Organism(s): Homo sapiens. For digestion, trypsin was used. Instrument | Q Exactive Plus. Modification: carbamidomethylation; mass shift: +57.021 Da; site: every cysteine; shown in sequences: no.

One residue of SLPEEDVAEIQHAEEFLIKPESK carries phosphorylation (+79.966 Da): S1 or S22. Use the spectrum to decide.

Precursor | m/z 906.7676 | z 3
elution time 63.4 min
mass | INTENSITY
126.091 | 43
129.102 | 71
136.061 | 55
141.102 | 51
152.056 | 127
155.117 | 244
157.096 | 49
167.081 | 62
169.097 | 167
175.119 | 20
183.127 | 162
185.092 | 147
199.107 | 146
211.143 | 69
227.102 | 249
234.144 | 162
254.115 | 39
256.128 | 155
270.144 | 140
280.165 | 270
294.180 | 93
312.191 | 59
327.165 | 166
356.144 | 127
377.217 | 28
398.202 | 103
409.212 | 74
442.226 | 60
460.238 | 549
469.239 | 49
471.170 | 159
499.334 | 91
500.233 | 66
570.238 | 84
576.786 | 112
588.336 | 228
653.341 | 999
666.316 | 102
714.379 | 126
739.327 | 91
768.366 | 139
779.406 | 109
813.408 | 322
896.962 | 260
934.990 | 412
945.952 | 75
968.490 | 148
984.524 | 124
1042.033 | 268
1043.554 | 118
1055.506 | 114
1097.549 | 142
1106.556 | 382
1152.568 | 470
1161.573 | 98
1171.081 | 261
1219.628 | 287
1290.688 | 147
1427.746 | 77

Ion(s) y4 at 460.238, y16++ at 934.990 and y19++ at 1106.556: match for S1, no match for S22. The modified site is S1, giving S[Phospho]LPEEDVAEIQHAEEFLIKPESK.

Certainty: confident
Fragment assignments: 234.144 y2; 460.238 y4; 588.336 y5; 1290.688 y11; 1427.746 y12; 714.379 y12++; 934.990 y16++; 984.524 y17++; 1042.033 y18++; 1106.556 y19++; 1171.081 y20++; 813.408 y21+++; 129.102 y1-H2O; 442.226 y4-H2O; 1097.549 y19-H2O++; 280.165 b3-H3PO4; 409.212 b4-H3PO4; 356.144 internal PEE; 471.170 internal PEED; 570.238 internal PEEDV